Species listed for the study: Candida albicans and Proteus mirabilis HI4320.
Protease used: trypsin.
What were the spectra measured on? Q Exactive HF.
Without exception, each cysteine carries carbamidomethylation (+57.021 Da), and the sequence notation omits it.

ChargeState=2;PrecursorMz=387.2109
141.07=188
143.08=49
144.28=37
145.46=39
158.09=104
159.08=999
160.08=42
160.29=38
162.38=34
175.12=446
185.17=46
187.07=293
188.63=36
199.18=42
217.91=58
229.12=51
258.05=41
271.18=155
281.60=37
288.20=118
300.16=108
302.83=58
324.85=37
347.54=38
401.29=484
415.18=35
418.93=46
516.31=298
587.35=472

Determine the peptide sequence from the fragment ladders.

Precursor neutral mass is 772.407 Da (m/z 387.2109, charge state 2+).

y series, C-terminal residue first, counted from water plus a proton (19.018):
y1 175.12: +156.10 = R
y2 288.20: +113.08 = L/I
y3 401.29: +113.09 = L/I
y4 516.31: +115.02 = D
y5 587.35: +71.04 = A
Step from the last y ion to MH+: 186.06 = possibly W, or A + D, or E + G

From these steps alone: [gap 186.06]ADLLR. L = Leu or Ile.

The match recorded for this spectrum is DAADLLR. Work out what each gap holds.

186.06 Da is DA, whose residues add up to 186.064.
The peptide's calculated mass is 772.408 Da.

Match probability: 0.99
Fragment matches: 159.08 -> a(2), 401.29 -> y(3), 587.35 -> y(5), 175.12 -> y(1), 516.31 -> y(4), 187.07 -> b(2), 271.18 -> y(2)-17, 288.20 -> y(2), 300.16 -> internal ADL, 158.09 -> y(1)-17, 229.12 -> internal DL, 143.08 -> internal AA, 160.08 -> a(2) isotope